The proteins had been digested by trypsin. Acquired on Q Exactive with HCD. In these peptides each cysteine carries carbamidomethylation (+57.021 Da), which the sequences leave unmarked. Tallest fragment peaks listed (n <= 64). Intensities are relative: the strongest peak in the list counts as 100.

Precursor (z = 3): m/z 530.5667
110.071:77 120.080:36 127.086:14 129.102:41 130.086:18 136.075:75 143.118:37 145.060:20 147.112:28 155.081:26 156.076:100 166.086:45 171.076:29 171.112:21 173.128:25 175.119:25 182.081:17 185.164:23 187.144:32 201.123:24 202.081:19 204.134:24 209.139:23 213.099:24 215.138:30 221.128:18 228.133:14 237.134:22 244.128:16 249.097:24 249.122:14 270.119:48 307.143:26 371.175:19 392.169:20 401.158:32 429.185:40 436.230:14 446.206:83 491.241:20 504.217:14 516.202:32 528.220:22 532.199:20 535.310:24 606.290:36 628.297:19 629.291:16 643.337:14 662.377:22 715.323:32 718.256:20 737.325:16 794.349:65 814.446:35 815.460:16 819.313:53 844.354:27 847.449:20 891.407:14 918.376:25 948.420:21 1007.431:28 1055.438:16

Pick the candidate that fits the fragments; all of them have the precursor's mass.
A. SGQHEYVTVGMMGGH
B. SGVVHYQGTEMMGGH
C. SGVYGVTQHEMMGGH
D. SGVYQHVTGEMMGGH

The peptide is SGVYQHVTGEMMGGH (D). How many b and y ions does each candidate match? 6 for A, 8 for B, 7 for C and 12 for D.

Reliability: 0.99
Annotation: 110.071 immonium H, 136.075 immonium Y, 145.060 b2, 156.076 y1, 213.099 y2, 244.128 b3, 270.119 y3, 401.158 y4, 429.185 int YQH, 528.220 y10++, 532.199 y5, 718.256 y7, 819.313 y8, 918.376 y9, 1055.438 y10